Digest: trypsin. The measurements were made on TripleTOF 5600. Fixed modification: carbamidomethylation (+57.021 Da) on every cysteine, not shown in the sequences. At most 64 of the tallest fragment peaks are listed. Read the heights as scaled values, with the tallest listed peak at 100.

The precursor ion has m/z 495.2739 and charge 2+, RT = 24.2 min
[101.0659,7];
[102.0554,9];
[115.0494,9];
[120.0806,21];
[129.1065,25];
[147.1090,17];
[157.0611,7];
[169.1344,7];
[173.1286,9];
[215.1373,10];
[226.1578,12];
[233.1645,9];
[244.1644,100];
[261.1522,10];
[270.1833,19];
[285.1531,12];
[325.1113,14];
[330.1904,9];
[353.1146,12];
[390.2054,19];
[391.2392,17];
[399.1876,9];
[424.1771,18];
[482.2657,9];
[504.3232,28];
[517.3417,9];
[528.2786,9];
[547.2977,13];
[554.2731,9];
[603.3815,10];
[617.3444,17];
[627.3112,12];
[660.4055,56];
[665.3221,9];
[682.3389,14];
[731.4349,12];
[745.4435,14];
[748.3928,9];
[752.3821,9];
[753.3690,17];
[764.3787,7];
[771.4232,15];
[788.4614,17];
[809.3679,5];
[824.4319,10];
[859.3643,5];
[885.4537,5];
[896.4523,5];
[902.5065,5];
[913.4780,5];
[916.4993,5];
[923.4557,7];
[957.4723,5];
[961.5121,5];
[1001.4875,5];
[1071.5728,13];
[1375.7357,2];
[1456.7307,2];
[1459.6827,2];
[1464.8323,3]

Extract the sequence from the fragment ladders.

Converting the precursor at m/z 495.2739 (2+) to neutral mass gives 988.533 Da.

y fragments, read from the C-terminus, starting with one water and one proton (19.018):
y2 244.1644: +225.1466 = a gap consistent with K + P
y3 391.2392: +147.0748 = F
y4 504.3232: +113.0840 = L/I
y5 603.3815: +99.0583 = V
y6 660.4055: +57.0240 = G
y7 788.4614: +128.0559 = Q
y8 902.5065: +114.0451 = N
Spacing between the final y ion and MH+: 87.03 = S

So far the sequence reads SNQGVLF(225.1466 Da), with masses in place of the unread parts. L is written for L/I.

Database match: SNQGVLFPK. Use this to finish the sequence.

The gap of 225.1466 is PK, calculated 225.148.
Whole peptide: calculated 988.534 Da, measured 988.533.

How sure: confident, 99%
Peak annotations:
mz,ion
120.08,immonium F
244.16,y2+
285.15,internal QGV
391.24,y3+
504.32,y4+
603.38,y5+
660.41,y6+
788.46,y7+
902.51,y8+